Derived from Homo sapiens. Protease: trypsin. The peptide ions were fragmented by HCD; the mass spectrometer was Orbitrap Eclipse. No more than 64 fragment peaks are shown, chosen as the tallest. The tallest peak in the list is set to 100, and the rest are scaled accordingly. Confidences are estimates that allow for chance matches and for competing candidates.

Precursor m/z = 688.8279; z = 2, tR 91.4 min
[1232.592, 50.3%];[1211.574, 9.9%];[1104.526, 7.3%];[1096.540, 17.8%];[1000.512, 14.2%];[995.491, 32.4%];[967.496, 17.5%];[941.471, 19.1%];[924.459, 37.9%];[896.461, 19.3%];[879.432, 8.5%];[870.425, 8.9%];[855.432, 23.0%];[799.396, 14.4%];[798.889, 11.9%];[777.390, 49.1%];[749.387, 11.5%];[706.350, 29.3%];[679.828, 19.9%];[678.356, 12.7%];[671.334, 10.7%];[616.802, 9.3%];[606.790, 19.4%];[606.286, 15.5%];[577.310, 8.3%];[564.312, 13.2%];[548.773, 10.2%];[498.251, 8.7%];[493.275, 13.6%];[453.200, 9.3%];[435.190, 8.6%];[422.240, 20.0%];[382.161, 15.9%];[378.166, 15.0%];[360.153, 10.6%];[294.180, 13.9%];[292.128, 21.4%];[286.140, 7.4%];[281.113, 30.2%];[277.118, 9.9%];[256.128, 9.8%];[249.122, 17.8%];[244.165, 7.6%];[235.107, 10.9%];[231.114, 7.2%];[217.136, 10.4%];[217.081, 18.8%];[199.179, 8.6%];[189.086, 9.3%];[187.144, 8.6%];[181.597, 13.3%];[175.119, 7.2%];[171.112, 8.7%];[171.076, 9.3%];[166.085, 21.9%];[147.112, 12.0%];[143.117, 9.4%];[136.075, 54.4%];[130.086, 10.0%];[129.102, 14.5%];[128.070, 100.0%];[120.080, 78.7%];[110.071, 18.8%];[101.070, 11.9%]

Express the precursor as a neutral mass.
That works out to 1375.641 Da: (m/z − 1.00728) × 2.

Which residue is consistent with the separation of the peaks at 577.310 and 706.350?
Peak-to-peak difference 129.040; matches glutamate (E), residue mass 129.043.

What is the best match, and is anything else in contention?
RLYGSEAFATDF (confidence 99%)

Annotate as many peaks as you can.
mz,ion
166.085,y1
281.113,y2
382.161,y3
453.200,y4
577.310,b5
706.350,b6
777.390,b7
924.459,b8
995.491,b9
498.251,b9 2+
1096.540,b10
548.773,b10 2+
1211.574,b11
606.286,b11 2+
435.190,y4-H2O
678.356,a6
896.461,a8
967.496,a9
679.828,precursor-H2O 2+
120.080,imm(F)
136.075,imm(Y)
606.790,b11 2+ iso1

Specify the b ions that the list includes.
b5, b6, b7, b8, b9, b10 and b11.

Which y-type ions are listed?
y1, y2, y3 and y4.

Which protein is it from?
Alpha-1-antichymotrypsin (SERPINA3, P01011), residues 159 to 170.